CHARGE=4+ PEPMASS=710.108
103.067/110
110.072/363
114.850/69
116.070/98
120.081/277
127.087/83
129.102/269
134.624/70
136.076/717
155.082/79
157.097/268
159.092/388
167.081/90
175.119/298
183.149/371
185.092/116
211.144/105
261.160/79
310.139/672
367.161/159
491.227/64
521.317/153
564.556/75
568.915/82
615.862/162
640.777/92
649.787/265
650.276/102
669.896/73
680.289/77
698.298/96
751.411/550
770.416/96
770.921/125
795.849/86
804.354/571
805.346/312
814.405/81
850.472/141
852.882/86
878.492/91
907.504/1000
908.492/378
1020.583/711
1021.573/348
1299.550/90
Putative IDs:
1. (+26.02)-ASSWWTHVEMGPPDPILGVTEAFKR	0.75
Observed mass: 2836.403 Da
Explained peaks: 175.119 y(1), 521.317 y(4), 261.160 y(4)²⁺, 751.411 y(6), 850.472 y(7), 907.504 y(8), 1020.583 y(9), 615.862 y(11)²⁺, 770.416 y(14)²⁺, 185.092 b(2), 491.227 b(8)²⁺, 649.787 b(11)²⁺, 698.298 b(12)²⁺, 804.354 b(14)²⁺, 852.882 b(15)²⁺, 167.081 b(2)-H2O, 640.777 b(11)-H2O²⁺, 157.097 a(2), 127.087 int. GP-CO, 155.082 int. GP, 183.149 int. PI-CO, 211.144 int. PI, 310.139 int. PPD, 367.161 int. GPPD, 110.072 imm. H, 120.081 imm. F, 159.092 imm. W, 770.921 y(14)²⁺ iso1

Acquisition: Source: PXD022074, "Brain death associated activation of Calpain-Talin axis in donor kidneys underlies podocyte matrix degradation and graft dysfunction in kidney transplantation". The sample under study is from Homo sapiens. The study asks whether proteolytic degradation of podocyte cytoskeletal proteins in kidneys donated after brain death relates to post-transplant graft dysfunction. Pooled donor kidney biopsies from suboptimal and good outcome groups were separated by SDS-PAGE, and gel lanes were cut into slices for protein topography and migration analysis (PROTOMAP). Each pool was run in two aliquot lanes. Sample details: run type: fraction series; material: kidney cortex biopsy, pooled; fraction: gel slice 15. Cleavage enzyme: trypsin. Acquisition was done on Q Exactive HF.